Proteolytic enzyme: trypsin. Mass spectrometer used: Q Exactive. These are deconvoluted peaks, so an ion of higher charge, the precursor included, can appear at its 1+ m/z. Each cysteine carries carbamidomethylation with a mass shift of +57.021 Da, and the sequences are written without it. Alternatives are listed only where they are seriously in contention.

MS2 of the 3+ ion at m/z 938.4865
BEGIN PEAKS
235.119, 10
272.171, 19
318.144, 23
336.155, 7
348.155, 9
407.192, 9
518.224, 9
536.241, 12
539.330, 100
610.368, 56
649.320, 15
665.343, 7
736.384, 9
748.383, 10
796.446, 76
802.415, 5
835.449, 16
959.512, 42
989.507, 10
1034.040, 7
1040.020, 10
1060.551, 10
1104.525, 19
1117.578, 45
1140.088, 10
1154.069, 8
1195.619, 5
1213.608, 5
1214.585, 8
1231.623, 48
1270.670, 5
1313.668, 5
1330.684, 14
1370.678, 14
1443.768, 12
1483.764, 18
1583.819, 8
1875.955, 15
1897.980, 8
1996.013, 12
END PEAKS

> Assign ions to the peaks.
mz,ion
272.171,y2 +PR
539.330,y5 +PGL
610.368,y6 +A
796.446,y7 +W
959.512,y8 +Y
1060.551,y9 +T
1117.578,y10 +G
1231.623,y11 +N
1330.684,y12 +V
1443.768,y13 +L
1897.980,y17
336.155,b3 +STF
407.192,b4 +A
536.241,b5 +E
649.320,b6 +I
748.383,b7 +V
1370.678,b13
1483.764,b14 +L
1213.608,y11-H2O
1214.585,y11-NH3
1313.668,y12-NH3
989.507,y18-NH3^2
1195.619,y22-NH3^2
318.144,b3-H2O
518.224,b5-H2O
235.119,PH internal
348.155,FAE internal
665.343,PHMSVL internal

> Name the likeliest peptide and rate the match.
{"STFAEIVAPHMSVLVNGTYWAPGLPR": "99%"}

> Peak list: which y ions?
y2, y5, y6, y7, y8, y9, y10, y11, y12, y13 and y17.

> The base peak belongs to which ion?
You are looking at y5 at m/z 539.330, which corresponds to the last 5 residues (PGLPR), charge 1+.

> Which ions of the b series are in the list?
b3, b4, b5, b6, b7, b13 and b14.

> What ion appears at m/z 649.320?
Ion: b6. m/z: 649.320. Corresponds to the first 6 residues (STFAEI), charge 1+.